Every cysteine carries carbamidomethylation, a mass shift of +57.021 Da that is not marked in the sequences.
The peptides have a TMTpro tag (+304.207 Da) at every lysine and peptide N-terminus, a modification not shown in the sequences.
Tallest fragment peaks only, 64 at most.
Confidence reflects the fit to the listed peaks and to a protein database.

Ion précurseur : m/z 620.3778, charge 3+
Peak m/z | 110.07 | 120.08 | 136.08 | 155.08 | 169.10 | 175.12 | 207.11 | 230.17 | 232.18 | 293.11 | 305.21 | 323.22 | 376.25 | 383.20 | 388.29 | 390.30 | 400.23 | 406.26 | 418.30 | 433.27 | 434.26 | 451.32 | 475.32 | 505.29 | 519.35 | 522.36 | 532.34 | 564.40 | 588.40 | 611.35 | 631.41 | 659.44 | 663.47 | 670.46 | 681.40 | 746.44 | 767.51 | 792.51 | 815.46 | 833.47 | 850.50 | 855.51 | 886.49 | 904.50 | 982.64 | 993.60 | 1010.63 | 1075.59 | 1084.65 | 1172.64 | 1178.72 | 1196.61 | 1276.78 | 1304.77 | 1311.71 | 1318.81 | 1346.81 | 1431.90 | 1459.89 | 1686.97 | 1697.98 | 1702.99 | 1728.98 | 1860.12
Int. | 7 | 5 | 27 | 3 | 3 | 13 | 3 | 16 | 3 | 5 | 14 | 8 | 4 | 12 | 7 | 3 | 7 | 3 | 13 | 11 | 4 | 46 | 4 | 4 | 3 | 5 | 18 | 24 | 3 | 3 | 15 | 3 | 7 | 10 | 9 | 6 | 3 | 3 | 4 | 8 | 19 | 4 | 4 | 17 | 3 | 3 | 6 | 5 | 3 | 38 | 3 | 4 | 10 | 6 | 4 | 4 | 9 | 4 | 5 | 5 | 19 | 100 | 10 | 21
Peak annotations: 1172.64 y12, 305.21 whole tag, 418.30 b1, 175.12 y1, 383.20 y4-NH3, 670.46 b3-NH3, 1346.81 b10, 681.40 y7, 400.23 y4, 1010.63 b6, 1075.59 y11, 1459.89 b11, 1318.81 a10, 1311.71 y13-NH3, 1431.90 a11, 982.64 a6, 1178.72 b8, 390.30 a1, 993.60 b6-NH3, 767.51 b4-NH3
ID: LLRPPEPAPALPGAR
Confidence: 99%
PTMs: only the fixed ones | Elemental formula: C79[13C]7H144N22[15N]2O21 | Theoretical neutral mass: 1858.1113 Da | Explained intensity: 26% | Bonds covered: 8 of 14 | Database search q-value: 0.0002 | Protein match: Threonylcarbamoyl-AMP synthase (Yrdc, Q3U5F4) | Organism: Mus musculus | Neutral mass: 1858.112 Da

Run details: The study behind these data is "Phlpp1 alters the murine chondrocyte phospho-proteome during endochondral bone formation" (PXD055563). Species of origin: Mus musculus. Recorded for this sample: material: chondrocytes; extract: total protein (unenriched); fraction: 02. For digestion, trypsin was used. Instrument: Orbitrap Fusion Lumos.